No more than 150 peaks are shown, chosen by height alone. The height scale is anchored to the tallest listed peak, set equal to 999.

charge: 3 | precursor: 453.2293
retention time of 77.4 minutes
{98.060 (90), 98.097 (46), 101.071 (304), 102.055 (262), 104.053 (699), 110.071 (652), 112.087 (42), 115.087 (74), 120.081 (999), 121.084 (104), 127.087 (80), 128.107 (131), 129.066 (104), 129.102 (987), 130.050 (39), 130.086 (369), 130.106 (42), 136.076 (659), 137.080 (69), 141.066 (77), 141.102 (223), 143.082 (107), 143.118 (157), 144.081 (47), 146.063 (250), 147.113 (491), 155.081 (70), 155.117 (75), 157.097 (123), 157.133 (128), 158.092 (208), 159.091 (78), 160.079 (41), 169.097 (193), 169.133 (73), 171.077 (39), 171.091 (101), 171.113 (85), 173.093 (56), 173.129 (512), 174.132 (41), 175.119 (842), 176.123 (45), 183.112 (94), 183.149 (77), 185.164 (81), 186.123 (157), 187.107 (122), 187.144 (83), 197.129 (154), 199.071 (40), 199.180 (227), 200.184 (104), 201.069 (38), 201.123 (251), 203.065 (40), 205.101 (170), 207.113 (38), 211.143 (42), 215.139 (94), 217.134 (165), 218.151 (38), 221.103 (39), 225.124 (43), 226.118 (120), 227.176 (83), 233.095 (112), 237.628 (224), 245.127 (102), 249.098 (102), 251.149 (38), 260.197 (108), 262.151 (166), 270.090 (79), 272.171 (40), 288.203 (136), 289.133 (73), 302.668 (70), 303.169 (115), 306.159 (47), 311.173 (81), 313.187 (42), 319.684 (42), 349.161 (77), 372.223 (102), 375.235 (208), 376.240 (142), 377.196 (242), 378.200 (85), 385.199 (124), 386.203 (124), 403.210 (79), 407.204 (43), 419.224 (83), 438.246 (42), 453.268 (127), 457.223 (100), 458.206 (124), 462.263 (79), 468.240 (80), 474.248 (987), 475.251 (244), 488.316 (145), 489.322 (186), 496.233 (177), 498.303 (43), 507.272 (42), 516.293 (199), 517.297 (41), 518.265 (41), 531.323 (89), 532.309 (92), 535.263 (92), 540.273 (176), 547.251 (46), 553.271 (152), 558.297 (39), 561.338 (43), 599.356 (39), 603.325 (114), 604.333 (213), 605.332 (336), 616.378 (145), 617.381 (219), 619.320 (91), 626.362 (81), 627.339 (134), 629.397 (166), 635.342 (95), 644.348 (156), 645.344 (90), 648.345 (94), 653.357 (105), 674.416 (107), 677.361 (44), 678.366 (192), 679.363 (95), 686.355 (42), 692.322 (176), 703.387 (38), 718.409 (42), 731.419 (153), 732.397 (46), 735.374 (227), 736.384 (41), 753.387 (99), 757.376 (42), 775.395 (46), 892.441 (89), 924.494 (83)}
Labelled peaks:
175.119: y(1) +R
306.159: y(2) +M
377.196: y(3) +A
474.248: y(4) +P
237.628: y(4) 2+
692.322: y(6) +SM
403.210: y(7) 2+ +I
892.441: y(8) +S
201.123: b(2) +SI
553.271: b(5) +QHS
753.387: b(7) +IS
158.092: y(1)-NH3
289.133: y(2)-NH3
457.223: y(4)-NH3
183.112: b(2)-H2O
311.173: b(3)-H2O
535.263: b(5)-H2O
648.345: b(6)-H2O
735.374: b(7)-H2O
173.129: a(2)
101.071: immonium Q
104.053: immonium M
110.071: immonium H
112.087: immonium R-NH3
174.132: a(2) isotope
176.123: y(1) isotope
378.200: y(3) isotope
475.251: y(4) isotope
736.384: b(7)-H2O isotope
Candidates, best first:
* SIQHSISMPAMR	confident, 99%
Modified residues: none; Formula: C56H96N18O17S2; Monoisotopic mass: 1356.6642 Da; Mass error: +1.4 ppm; Intensity explained: 31%; Bonds covered: 9 of 11

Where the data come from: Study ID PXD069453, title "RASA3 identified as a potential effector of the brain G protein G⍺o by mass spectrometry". The analysed material came from Mus musculus. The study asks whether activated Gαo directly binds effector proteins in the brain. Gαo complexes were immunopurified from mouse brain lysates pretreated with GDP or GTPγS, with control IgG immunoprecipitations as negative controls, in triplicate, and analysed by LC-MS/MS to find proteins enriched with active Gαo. Sample conditions: material: whole brain lysate immunoprecipitate; treatment: anti-Gαo IP, GTPγS; dose: 100 µM nucleotide; extract: gel plug in-gel tryptic digest. Protease: trypsin. MS used: Q Exactive Plus.